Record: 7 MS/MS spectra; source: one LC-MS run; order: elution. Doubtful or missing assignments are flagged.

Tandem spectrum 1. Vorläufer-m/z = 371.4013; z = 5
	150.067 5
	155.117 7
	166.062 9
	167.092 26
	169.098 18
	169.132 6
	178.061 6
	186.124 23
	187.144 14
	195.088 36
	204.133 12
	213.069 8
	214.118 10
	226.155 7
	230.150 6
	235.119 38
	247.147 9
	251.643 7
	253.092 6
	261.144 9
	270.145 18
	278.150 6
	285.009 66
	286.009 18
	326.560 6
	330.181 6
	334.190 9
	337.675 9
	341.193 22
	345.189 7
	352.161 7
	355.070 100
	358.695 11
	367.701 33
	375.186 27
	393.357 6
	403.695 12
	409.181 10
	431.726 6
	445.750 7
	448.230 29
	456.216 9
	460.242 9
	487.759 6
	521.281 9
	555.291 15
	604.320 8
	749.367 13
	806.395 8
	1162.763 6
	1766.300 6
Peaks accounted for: y2-H2O = 186.12, y2 = 204.13, b4++ = 261.14, b2-NH3 = 270.15, y5++ = 278.15, y6-H2O++ = 337.68, y3 = 341.19, int(HVD) = 352.16, b6-H2O++ = 358.70, b6++ = 367.70, y7++ = 375.19, int(GHVD) = 409.18, y8++ = 431.73, b8++ = 445.75, int(PHVN) = 448.23, y4 = 456.22, b9-NH3++ = 487.76, b4 = 521.28, y5 = 555.29, int(PHVNVG) = 604.32, y7 = 749.37
Best hit: TK(+57.02)PHVNVGTIGHVDHGK - less likely, 35% or TKPH(+57.02)VNVGTIGHVDHGK - less likely, 30% or (+57.02)-TKPHVNVGTIGHVDHGK - less likely, 10%
The peaks do not settle the modification site.
Observed mass: 1851.970 Da

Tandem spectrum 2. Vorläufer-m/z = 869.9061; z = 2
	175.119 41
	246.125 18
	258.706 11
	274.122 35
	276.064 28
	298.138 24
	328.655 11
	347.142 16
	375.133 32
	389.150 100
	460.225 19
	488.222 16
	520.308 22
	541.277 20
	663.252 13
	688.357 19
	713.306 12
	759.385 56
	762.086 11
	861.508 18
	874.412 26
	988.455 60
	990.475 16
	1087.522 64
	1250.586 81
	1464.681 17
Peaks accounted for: y1 = 175.12, a2 = 246.13, b2 = 274.12, int(C(+57.02)D) = 276.06, int(C(+57.02)DV) = 375.13, b3 = 389.15, b4 = 488.22, y5 = 541.28, y6 = 688.36, y7 = 759.39, y8 = 874.41, y9 = 988.46, y10 = 1087.52, y11 = 1250.59, y13 = 1464.68
Best hit: LC(+57.02)DVYVNDAFGTAHR selected as M+1 - almost certain, 99%
Calculated monoisotopic mass: 1736.7941 Da
Intensity explained: 78%
Observed mass: 1737.798 Da (M+1 peak)
Order not fixed by the main ion series: L1-C2, G11-H14

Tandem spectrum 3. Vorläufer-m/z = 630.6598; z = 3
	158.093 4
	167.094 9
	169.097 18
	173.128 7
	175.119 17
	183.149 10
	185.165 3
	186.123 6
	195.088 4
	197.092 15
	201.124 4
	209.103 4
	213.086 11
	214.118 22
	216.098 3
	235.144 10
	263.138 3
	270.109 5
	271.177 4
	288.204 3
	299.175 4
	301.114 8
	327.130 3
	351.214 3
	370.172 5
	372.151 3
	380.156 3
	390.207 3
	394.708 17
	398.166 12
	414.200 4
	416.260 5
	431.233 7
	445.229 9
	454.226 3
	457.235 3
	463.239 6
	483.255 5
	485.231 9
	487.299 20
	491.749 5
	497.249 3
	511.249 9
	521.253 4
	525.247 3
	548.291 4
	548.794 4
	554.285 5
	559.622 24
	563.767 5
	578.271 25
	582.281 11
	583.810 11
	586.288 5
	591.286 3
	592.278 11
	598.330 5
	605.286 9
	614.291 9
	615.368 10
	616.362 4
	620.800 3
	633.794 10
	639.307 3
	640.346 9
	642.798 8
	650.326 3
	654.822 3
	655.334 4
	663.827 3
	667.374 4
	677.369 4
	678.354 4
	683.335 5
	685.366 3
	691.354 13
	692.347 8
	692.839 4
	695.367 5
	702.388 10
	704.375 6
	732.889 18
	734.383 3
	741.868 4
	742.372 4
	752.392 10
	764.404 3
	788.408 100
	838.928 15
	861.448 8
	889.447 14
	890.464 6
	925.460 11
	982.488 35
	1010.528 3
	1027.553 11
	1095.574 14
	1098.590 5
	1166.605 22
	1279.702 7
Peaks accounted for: y1-NH3 = 158.09, int(GH-CO) = 167.09, y1 = 175.12, a2 = 186.12, int(GH) = 195.09, b2-NH3 = 197.09, int(PN(+0.98)) = 213.09, b2 = 214.12, int(SGA) = 216.10, int(PN(+0.98)G) = 270.11, int(N(+0.98)GGA) = 301.11, int(NPN(+0.98)) = 327.13, y4 = 390.21, y8++ = 394.71, int(PN(+0.98)GGA) = 398.17, y9-H2O++ = 454.23, y9++ = 463.24, y10++ = 491.75, int(PN(+0.98)GGAI) = 511.25, y5 = 521.25, y11++ = 548.29, y11++ isotope = 548.79, y18+++ = 559.62, y6 = 578.27, y12++ = 583.81, y13++ = 640.35, b15++ = 685.37, y7 = 691.35, y15-H2O++ = 695.37, y15++ = 704.38, y16++ = 732.89, b16-NH3++ = 742.37, y8 = 788.41, y18++ = 838.93, b10-H2O = 890.46, y9 = 925.46, y10 = 982.49, y11 = 1095.57, y12 = 1166.61, y13 = 1279.70
Best hit: VNPN(+0.98)GGAIALGHPLGMSGAR - highly likely, 90%
Calculated monoisotopic mass: 1888.9578 Da
Error: -0.1 ppm
Intensity explained: 58%
Observed mass: 1888.958 Da
Order not fixed by the main ion series: V1-N2, P3-N4, G6-A7, S17-A19

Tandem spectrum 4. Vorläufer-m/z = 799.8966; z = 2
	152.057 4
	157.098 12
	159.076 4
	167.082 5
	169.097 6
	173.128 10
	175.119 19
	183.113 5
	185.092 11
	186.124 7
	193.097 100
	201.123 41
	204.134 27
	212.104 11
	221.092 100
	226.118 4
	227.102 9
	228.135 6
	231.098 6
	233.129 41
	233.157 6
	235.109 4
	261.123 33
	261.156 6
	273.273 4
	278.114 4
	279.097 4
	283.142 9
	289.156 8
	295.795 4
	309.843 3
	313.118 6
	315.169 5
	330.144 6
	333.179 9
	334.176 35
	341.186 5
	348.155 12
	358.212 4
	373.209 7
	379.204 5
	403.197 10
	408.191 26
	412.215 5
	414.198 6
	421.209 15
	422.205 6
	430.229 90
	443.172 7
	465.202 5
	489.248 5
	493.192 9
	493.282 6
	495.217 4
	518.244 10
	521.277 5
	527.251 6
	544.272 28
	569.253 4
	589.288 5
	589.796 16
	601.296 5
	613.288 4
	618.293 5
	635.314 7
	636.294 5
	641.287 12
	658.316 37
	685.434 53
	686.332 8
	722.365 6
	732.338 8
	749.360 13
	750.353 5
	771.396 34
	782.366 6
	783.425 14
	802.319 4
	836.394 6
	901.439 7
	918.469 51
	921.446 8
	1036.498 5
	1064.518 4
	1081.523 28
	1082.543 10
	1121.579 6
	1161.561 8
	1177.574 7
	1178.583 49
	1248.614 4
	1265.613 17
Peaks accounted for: int(SP-CO) = 157.10, int(SP-H2O) = 167.08, int(LS-CO) = 173.13, int(LS-H2O) = 183.11, int(SP) = 185.09, y1-H2O = 186.12, a2 = 193.10, int(LS) = 201.12, y1 = 204.13, int(NP) = 212.10, b2 = 221.09, int(PE) = 227.10, int(IN) = 228.14, int(PY-CO) = 233.13, int(PY) = 261.12, y2-H2O = 315.17, int(SPY-H2O) = 330.14, y2 = 333.18, b3 = 334.18, int(SPY) = 348.16, b4-H2O = 403.20, int(PYF) = 408.19, y3-H2O = 412.22, b4 = 421.21, y3 = 430.23, int(FINN) = 489.25, int(PYFI) = 521.28, y4-NH3 = 527.25, y4 = 544.27, y9++ = 589.80, int(PYFIN) = 635.31, y5-NH3 = 641.29, y5 = 658.32, int(PYFINN) = 749.36, y6 = 771.40, y7-NH3 = 901.44, y7 = 918.47, y8 = 1081.52, y9-NH3 = 1161.56, y9 = 1178.58, b11-H2O = 1248.61, y10 = 1265.61
Best hit: GYLSPYFINNPEK(+57.02) - more likely than not, 75%
Observed mass: 1597.779 Da

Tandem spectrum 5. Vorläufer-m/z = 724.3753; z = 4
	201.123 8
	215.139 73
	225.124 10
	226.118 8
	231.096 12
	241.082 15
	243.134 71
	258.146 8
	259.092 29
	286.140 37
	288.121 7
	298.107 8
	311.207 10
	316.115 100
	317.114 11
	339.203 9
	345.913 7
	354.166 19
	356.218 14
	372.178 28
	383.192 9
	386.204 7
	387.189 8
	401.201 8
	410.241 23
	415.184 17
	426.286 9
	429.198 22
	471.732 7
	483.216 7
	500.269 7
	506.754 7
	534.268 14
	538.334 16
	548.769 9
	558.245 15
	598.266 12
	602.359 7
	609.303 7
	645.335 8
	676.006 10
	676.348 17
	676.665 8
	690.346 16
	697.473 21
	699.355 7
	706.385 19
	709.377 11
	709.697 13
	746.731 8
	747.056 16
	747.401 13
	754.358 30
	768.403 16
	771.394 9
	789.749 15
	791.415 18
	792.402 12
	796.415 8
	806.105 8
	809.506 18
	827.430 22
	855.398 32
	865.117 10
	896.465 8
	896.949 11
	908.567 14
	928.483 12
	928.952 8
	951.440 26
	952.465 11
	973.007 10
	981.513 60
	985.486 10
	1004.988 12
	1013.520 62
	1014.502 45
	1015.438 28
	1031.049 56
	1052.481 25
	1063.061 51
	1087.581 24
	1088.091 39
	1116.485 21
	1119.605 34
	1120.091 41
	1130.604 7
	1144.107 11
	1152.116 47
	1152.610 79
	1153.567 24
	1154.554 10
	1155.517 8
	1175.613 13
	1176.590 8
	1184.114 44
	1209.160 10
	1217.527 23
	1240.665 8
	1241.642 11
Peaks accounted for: a3 = 258.15, b3 = 286.14, int(GEE-H2O) = 298.11, int(GEE) = 316.12, int(EEI-H2O) = 354.17, int(IEI) = 356.22, int(EEI) = 372.18, a4 = 387.19, b4 = 415.18, int(VGIR) = 426.29, int(GEEI) = 429.20, y4-CH4SO = 534.27, y4 = 598.27, y17+++ = 676.01, y19+++ = 746.73, y6 = 754.36, y20+++ = 789.75, y21+++ = 827.43, y7 = 855.40, y8-CH4SO = 951.44, y17-CH4SO++ = 981.51, y17-NH3++ = 1004.99, y17++ = 1013.52, y8 = 1015.44, y18-CH4SO++ = 1031.05, y9-CH4SO = 1052.48, y18++ = 1063.06, y9 = 1116.49, y19++ = 1119.61, y20-CH4SO++ = 1152.12, y20-CH4SO++ isotope = 1152.61, y20-NH3++ = 1175.61, y20++ = 1184.11, y10 = 1217.53, y21++ = 1240.67
Best hit: VGEEIEIVGIRPTVK(+57.02)TTC(+57.02)TGVEM(+15.99)FR - more likely than not, 65%
Observed mass: 2893.472 Da

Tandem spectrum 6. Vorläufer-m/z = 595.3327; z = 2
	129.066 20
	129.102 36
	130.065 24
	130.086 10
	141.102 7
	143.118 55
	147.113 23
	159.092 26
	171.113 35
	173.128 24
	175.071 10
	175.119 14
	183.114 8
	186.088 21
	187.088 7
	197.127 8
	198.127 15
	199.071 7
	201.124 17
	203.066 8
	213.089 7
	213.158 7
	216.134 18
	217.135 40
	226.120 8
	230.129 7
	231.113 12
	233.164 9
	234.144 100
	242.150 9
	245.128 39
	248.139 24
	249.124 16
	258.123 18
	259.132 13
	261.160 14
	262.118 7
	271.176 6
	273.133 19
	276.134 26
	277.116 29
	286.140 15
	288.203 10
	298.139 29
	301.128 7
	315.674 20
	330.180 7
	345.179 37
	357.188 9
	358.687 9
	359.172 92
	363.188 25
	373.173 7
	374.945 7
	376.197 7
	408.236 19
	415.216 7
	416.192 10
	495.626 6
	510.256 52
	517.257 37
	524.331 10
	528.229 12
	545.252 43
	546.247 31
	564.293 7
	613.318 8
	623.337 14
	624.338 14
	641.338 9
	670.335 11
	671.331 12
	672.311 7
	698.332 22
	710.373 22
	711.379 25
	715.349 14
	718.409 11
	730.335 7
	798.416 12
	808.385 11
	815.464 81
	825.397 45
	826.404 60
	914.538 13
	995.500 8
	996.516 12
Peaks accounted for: y1 = 175.12, a2 = 248.14, b2-H2O = 258.12, y2-NH3 = 271.18, b2 = 276.13, y2 = 288.20, b3-H2O = 357.19, y7++ = 408.24, y4 = 524.33, y6 = 718.41, y7 = 815.46, y8 = 914.54
Best hit: QFVPGHVHLR - highly likely, 85%
Calculated monoisotopic mass: 1188.6516 Da
Error: -0.6 ppm
Intensity explained: 14%
Observed mass: 1188.651 Da
Order not fixed by the main ion series: Q1-F2, G5-H6, V7-H8

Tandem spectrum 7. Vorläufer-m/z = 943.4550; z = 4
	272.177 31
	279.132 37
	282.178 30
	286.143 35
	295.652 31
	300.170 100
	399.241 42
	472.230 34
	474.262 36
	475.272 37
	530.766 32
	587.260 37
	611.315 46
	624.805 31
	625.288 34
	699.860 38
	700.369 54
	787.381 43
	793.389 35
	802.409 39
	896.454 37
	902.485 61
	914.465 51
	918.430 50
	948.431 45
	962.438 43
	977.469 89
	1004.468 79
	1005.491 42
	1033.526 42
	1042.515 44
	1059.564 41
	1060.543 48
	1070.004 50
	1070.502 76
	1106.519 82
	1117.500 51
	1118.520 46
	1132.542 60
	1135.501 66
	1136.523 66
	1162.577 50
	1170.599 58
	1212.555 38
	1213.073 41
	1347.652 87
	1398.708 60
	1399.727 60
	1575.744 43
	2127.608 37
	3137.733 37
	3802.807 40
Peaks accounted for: b11++ = 624.81, b7 = 802.41, y9 = 902.49, b9 = 1004.47, y10 = 1033.53, y18++ = 1070.00, y18++ isotope = 1070.50, b10-H2O = 1117.50, b10 = 1135.50, y11 = 1170.60, y21++ = 1212.56, b12 = 1347.65, y14 = 1575.74
Best hit: MGDTK(+57.02)LVDSMIVDGLWDVYNQYHMGITAENVAK - less likely, 30%
Observed mass: 3769.791 Da

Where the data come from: The sample originates from Cupriavidus metallidurans CH34. Recorded for this sample: medium: Tris-buffered mineral salt medium with sodium gluconate. Protease: trypsin. Fragment spectra were generated by HCD and measured on Orbitrap Exploris 480.